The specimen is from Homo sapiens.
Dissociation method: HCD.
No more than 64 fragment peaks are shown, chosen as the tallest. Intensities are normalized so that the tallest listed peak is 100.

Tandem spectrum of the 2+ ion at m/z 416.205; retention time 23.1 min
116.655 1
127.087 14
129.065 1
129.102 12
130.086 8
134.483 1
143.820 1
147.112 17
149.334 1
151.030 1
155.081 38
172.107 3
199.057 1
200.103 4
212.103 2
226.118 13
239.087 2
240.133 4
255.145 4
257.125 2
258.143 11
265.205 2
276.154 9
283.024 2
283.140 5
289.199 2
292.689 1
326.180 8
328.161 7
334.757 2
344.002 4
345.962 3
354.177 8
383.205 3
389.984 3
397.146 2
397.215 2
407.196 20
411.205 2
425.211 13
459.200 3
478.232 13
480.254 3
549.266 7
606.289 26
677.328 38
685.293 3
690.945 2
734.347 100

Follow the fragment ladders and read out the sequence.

Taking the precursor at m/z 416.205 with its charge of 2+, we get a neutral mass of 830.395 Da.

y-ion series, C-terminus onward, starting at 19.018 (water plus a proton):
y1 147.112: +128.094 = K
y2 276.154: +129.042 = E
y3 407.196: +131.042 = M
y4 478.232: +71.036 = A
y5 549.266: +71.034 = A
y6 606.289: +57.023 = G
y7 677.328: +71.039 = A
y8 734.347: +57.019 = G
MH+ - last y ion: 97.06 = P

b series from the N-terminal end, starting value H+ (1.007):
b2 155.081: +154.074 = a gap that fits G + P (order open)
b3 226.118: +71.037 = A
b4 283.140: +57.022 = G
b5 354.177: +71.037 = A
b6 425.211: +71.034 = A
b8 685.293: +260.082 = a gap that fits E + M (order open)
Last b ion to MH+ minus water: 128.10 = K

We match the spectrum to PGAGAAMEK, calculated mass 830.396 Da.

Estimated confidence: almost certain
What each peak is: 127.087 (a2), 129.065 (int(GA)), 129.102 (y1-H2O), 130.086 (y1-NH3), 147.112 (y1), 155.081 (b2), 200.103 (int(AGA)), 226.118 (b3), 255.145 (a4), 257.125 (int(GAGA)), 258.143 (y2-H2O), 276.154 (y2), 283.140 (b4), 326.180 (a5), 354.177 (b5), 397.215 (a6), 407.196 (y3), 425.211 (b6), 478.232 (y4), 549.266 (y5), 606.289 (y6), 677.328 (y7), 685.293 (b8), 734.347 (y8)